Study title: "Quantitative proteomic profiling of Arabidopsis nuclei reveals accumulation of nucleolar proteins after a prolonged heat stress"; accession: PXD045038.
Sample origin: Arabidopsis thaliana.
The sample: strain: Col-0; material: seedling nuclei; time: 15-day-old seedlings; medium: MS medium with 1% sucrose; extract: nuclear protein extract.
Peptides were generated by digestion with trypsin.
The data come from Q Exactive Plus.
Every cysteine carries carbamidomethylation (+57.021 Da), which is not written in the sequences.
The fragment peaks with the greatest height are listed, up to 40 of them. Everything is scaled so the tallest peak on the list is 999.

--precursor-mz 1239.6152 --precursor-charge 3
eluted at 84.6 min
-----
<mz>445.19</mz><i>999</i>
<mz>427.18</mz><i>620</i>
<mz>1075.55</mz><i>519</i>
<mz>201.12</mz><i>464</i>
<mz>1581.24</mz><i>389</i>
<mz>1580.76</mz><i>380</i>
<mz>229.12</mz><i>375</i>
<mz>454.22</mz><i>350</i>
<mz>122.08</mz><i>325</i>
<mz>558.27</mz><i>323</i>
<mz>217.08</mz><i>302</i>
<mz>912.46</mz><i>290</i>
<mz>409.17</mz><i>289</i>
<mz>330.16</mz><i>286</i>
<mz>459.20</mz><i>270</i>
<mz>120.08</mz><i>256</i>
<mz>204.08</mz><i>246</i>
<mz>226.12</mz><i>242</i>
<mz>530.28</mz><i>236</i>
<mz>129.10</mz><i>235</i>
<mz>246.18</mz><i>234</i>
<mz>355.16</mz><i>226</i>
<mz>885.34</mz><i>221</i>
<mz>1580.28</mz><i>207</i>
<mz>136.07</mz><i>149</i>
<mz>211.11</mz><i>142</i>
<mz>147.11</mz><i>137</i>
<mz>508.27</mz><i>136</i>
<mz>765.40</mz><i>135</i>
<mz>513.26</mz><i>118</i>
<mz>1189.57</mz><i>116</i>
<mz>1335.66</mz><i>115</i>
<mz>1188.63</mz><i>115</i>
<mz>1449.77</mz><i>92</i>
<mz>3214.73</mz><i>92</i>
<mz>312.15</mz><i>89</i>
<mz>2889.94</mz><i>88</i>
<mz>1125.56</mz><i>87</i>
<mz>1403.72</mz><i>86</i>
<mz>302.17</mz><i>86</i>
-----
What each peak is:
m/z 147.11: y1
m/z 246.18: y2
m/z 508.27: y4
m/z 765.40: y7
m/z 1075.55: y9
m/z 1188.63: y10
m/z 1449.77: y12
m/z 1580.28: y29^2
m/z 229.12: b2
m/z 330.16: b3
m/z 445.19: b4
m/z 558.27: b5
m/z 129.10: y1-H2O
m/z 211.11: b2-H2O
m/z 312.15: b3-H2O
m/z 427.18: b4-H2O
m/z 1125.56: b22-H2O^2
m/z 201.12: a2
m/z 302.17: a3
m/z 530.28: a5
m/z 217.08: int TD
m/z 226.12: int PQ
m/z 355.16: int PQE
m/z 120.08: imm. F
m/z 136.07: imm. Y
Match: EVTDIPQEVSGGDDGAKLEDLVNFLYFGSLFDVK
ID confidence: 0.90
Elemental formula: C168H254N38O57; Calculated mass: 3715.8145 Da; Error: +2.5 ppm; Share of listed intensity explained: 66%; Bonds covered: 11 of 33; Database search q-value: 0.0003; Precursor neutral mass: 3715.824 Da; Order not shown by the fragments: E1-V2, P6-V22, N23-F24, Y26-F27, G28-L30, F31-D32